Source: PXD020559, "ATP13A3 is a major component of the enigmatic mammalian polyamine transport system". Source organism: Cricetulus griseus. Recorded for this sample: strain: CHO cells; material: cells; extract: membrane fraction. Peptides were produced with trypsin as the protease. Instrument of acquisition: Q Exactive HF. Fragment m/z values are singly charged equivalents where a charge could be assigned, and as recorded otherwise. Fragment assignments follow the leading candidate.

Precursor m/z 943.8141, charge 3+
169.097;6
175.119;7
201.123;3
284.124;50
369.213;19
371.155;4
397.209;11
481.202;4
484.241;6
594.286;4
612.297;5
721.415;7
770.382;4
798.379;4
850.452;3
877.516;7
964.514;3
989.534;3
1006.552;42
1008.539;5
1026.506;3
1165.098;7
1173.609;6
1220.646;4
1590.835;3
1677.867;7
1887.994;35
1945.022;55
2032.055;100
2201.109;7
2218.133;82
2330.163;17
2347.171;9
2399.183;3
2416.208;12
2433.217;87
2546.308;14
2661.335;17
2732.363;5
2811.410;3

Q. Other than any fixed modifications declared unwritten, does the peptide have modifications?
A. No, nothing to report.

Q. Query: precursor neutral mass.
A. 2828.420 Da; that is (m/z − 1.00728) times 3.

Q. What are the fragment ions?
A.
175.119: y1
721.415: y6
877.516: y7
1006.552: y8
1220.646: y10
1590.835: y13
1677.867: y14
1887.994: y16
1945.022: y17
2032.055: y18
2218.133: y19
1173.609: y20++
2433.217: y21
2546.308: y22
2661.335: y23
2732.363: y24
169.097: b2
284.124: b3
397.209: b4
484.241: b5
612.297: b6
798.379: b7
989.534: y8-NH3
2201.109: y19-NH3
2416.208: y21-NH3
594.286: b6-H2O
369.213: a4
770.382: a7
201.123: int. IS

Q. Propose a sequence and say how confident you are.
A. PADISQWSGPLSLQEVDERPQHALR (99%)

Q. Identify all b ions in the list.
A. b2, b3, b4, b5, b6 and b7.

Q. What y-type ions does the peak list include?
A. y1, y6, y7, y8, y10, y13, y14, y16, y17, y18, y19, y20, y21, y22, y23 and y24.